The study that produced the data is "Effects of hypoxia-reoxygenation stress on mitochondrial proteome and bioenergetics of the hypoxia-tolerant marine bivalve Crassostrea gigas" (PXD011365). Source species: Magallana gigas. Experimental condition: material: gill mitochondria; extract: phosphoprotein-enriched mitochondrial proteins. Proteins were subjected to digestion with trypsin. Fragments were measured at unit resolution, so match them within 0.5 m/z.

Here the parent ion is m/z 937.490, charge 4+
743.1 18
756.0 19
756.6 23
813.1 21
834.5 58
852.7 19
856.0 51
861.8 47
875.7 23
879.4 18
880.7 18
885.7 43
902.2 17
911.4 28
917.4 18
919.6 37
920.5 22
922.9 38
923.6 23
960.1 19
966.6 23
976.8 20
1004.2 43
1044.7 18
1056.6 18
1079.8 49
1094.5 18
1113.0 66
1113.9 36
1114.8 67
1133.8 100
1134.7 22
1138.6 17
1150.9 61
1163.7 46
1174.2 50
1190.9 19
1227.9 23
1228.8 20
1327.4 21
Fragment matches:
y16²⁺: 875.7
y18²⁺ +AM: 976.8
y21²⁺ +VC(cam)D: 1163.7
y22²⁺ +Q: 1227.9
y23³⁺ +Q: 861.8
y24²⁺ +A: 1327.4
y25³⁺ +I: 922.9
y29³⁺: 1079.8
y30³⁺ +V: 1113.0
y32³⁺ +AL: 1174.2
b10: 1094.5
y10-NH3: 1056.6
b8-H2O: 834.5
Candidates:
  NLALVDLLEIAQQVC(cam)DAMTYLEGIHVVHGNLAAR - fairly confident, 90%
Calculated monoisotopic mass: 3745.9284 Da
Bonds covered: 10 of 33
Residues whose order the peaks leave open: N1-L2, A3-L4, D6-E9, V14-D16, A17-M18, T19-R34